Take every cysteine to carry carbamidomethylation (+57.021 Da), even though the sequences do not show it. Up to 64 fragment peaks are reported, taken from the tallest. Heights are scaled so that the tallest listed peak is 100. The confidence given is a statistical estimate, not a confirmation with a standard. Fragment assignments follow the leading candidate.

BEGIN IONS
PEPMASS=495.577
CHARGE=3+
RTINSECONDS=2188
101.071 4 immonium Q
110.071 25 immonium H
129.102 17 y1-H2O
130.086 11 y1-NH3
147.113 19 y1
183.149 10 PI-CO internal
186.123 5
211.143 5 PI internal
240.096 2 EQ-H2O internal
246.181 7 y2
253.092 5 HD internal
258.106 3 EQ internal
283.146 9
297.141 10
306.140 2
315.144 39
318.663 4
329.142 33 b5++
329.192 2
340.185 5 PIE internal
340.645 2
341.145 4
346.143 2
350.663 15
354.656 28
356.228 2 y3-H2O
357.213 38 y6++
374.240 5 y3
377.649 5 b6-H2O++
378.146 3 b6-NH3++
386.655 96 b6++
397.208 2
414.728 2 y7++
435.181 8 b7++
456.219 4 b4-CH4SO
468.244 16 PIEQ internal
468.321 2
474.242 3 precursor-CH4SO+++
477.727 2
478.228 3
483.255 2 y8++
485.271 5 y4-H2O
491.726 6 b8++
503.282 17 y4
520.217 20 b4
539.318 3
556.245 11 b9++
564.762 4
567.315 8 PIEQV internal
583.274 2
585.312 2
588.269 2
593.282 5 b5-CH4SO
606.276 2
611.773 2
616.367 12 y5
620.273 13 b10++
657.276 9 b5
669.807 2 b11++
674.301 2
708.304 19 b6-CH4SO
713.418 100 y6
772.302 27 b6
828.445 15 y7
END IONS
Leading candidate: M(+15.99)RSEHDPIEQVK
Posterior probability: 99%
Molecular formula: C61H101N19O22S; Monoisotopic mass: 1483.7089 Da; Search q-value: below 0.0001; Order taken from the database: M1-E4

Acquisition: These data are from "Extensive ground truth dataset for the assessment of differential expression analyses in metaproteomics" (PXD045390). A ground-truth metaproteomics dataset built to benchmark statistical methods for differential protein abundance. Six microbes were grown in biological quadruplicate under one or two conditions (temperature, light, medium, or closely related strains) and their peptides were mixed at defined ratios into three background matrices (mouse feces, sterile corn root, gnotobiotic mouse feces), giving 13 mixes of different complexity in quadruplicate; pure cultures were also measured. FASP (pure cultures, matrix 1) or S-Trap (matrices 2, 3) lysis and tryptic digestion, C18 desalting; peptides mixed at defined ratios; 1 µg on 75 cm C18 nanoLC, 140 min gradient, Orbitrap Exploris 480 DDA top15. Proteins were cut into peptides with trypsin. Spectra were recorded on Orbitrap Exploris 480 using HCD fragmentation.